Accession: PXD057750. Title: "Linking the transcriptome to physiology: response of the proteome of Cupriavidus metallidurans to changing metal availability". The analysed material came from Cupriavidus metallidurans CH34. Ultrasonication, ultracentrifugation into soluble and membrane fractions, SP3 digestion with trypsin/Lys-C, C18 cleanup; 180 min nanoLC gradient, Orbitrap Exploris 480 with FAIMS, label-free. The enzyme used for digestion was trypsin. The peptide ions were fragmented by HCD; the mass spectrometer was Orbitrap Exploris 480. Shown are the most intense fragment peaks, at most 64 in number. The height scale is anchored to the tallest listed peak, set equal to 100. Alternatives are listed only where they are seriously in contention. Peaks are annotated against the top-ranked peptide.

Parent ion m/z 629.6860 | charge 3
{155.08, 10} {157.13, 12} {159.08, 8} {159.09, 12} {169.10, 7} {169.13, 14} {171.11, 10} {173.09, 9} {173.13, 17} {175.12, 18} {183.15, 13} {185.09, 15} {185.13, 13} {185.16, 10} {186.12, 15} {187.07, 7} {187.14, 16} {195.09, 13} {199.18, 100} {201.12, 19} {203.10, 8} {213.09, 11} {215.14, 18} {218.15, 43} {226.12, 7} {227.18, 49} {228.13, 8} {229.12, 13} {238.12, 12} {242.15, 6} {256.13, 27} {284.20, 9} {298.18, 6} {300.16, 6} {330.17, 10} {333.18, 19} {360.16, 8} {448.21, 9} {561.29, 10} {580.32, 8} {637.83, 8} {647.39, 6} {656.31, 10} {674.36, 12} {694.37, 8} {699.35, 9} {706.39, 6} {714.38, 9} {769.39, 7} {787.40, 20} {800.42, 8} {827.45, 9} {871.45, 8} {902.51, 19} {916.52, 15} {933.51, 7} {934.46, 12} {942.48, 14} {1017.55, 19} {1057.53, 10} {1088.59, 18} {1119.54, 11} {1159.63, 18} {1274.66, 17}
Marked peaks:
218.15: y2
1017.55: y9
1088.59: y10
1159.63: y11
580.32: y11++
1274.66: y12
637.83: y12++
694.37: y13++
227.18: b2
201.12: y2-NH3
199.18: a2
300.16: int LDA
330.17: int TLD
Assignment: ILATTLDAATGK[Carboxymethyl]LLDNAK
Probability correct: 35%